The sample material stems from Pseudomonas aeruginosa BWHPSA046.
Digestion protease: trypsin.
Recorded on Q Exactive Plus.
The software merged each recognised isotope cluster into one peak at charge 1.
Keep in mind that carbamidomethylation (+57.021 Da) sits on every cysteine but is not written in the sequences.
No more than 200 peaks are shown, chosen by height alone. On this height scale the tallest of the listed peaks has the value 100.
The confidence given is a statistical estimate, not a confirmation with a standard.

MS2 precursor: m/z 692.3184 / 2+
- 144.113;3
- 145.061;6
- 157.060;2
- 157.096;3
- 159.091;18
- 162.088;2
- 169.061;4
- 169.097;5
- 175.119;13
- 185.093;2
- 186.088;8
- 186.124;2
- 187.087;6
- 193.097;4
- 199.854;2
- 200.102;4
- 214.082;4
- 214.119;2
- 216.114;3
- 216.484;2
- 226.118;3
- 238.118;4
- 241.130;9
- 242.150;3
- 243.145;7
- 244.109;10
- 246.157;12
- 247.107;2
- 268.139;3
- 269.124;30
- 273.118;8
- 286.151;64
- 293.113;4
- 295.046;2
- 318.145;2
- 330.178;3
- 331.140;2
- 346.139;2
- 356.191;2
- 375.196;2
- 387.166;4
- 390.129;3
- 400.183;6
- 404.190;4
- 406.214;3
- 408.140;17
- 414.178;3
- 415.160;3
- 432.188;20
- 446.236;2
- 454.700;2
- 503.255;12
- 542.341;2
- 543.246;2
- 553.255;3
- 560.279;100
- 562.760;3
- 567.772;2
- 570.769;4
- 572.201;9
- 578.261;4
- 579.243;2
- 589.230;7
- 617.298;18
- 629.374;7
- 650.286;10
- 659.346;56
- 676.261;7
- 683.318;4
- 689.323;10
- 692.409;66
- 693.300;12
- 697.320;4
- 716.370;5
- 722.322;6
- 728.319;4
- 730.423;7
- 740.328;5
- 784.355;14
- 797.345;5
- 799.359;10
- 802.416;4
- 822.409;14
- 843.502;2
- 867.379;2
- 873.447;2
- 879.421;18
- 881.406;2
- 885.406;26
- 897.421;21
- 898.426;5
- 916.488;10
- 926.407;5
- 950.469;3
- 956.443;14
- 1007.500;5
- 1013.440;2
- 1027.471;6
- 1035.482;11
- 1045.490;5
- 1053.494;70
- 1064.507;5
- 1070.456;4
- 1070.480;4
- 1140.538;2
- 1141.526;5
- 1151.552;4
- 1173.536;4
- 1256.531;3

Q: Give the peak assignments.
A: 175.119 (y(1)), 246.157 (y(2)), 697.320 (y(6)), 784.355 (y(7)), 885.406 (y(8)), 956.443 (y(9)), 1053.494 (y(10)), 1140.538 (y(11)), 570.769 (y(11) 2+), 244.109 (b(2)), 331.140 (b(3)), 1035.482 (y(10)-H2O), 216.114 (a(2)), 683.318 (parent-H2O 2+), 159.091 (immonium W)

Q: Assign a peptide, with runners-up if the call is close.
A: GWSPATSSNYSAR, near certain

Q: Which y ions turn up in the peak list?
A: y1, y2, y6, y7, y8, y9, y10 and y11.

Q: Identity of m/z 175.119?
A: m/z 175.119 is assigned as y(1), that is, the last residue (R), charge 1+.

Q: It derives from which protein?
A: Methylthioribulose-1-phosphate dehydratase (mtnB, Q9I342), residues 23 to 35.